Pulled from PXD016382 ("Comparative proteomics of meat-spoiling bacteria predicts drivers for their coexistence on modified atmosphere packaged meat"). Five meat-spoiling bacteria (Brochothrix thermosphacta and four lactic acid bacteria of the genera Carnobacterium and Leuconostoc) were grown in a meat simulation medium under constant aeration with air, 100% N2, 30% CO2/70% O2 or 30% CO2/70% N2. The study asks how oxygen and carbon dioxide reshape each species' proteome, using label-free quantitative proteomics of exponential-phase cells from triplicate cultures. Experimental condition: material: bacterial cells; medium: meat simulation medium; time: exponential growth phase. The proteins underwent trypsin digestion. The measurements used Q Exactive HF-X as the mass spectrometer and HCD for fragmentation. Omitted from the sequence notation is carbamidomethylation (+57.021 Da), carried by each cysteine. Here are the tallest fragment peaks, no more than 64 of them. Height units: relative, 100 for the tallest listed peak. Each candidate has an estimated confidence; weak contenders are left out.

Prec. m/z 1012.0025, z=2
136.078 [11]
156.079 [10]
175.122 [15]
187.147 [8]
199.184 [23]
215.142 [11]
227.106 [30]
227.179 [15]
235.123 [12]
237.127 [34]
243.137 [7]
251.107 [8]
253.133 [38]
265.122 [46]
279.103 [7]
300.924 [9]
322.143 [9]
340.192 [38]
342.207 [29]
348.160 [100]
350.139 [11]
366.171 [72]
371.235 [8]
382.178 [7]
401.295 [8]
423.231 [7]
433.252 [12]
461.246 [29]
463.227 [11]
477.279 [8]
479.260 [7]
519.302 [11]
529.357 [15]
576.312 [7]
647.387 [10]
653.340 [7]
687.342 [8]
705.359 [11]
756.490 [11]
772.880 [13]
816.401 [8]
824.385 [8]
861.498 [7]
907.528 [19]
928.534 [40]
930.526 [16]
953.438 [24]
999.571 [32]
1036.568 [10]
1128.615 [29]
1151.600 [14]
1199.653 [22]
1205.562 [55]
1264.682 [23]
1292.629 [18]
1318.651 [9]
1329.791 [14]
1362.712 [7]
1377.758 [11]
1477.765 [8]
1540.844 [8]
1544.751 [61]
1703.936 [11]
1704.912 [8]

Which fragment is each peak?
  156.079 y(1)
  253.133 y(2)
  382.178 y(3)
  653.340 y(6)
  816.401 y(7)
  1205.562 y(10)
  1318.651 y(11)
  1544.751 y(13)
  772.880 y(13)++
  265.122 b(2)
  366.171 b(3)
  479.260 b(4)
  576.312 b(5)
  705.359 b(6)
  235.123 y(2)-H2O
  348.160 b(3)-H2O
  461.246 b(4)-H2O
  687.342 b(6)-H2O
  237.127 a(2)
  187.147 int TL-CO
  215.142 int TL
  227.106 int PE
  243.137 int EL
  251.107 int YS
  322.143 int YSA
  340.192 int LPE
  136.078 imm Y

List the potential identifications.
TYTLPELPYEYSALEPH, secure, 99%

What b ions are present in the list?
b2, b3, b4, b5 and b6.

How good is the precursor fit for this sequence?
The mass error is +13.9 ppm, as the calculated m/z is 1011.9884.

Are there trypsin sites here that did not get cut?
No site was missed.

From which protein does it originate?
Superoxide dismutase (CNY62_09125, A0A291KH79, Brochothrix thermosphacta), residues 3 to 19 (not unique: other genes encoding it, 1).